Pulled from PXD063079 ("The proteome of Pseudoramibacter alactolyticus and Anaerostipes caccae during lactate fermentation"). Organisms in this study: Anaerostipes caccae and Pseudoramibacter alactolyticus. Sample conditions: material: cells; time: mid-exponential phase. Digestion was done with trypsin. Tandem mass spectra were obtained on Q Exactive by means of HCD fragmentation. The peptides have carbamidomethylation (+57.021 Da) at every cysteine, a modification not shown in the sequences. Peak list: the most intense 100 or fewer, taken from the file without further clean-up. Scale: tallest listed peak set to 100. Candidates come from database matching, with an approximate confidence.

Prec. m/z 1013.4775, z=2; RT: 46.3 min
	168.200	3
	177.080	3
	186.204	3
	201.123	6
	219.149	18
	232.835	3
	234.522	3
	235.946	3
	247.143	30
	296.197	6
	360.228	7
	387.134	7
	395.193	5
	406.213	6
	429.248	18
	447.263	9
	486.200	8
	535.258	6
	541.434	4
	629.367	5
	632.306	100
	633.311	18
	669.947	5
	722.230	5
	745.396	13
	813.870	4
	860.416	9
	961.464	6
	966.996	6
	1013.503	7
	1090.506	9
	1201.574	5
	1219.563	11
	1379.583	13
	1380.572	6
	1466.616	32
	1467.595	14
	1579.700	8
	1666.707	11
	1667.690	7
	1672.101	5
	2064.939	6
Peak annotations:
  406.213 y3
  535.258 y4
  632.306 y5
  745.396 y6
  860.416 y7
  961.464 y8
  1090.506 y9
  1219.563 y10
  1379.583 y11
  1466.616 y12
  1579.700 y13
  1666.707 y14
  247.143 b2
  360.228 b3
  447.263 b4
  429.248 b4-H2O
  629.367 b6-H2O
  219.149 a2
  201.123 internal LS
  387.134 internal PEC
  486.200 internal PECV
  633.311 y5 13C
Top candidate: FVLSLSCEETDIPECVK
ID confidence: 99%
Monoisotopic mass: 2024.9435 Da
Intensity explained: 77%
Cleavages seen: 13 of 16
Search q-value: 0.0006
Measured neutral mass: 2024.940 Da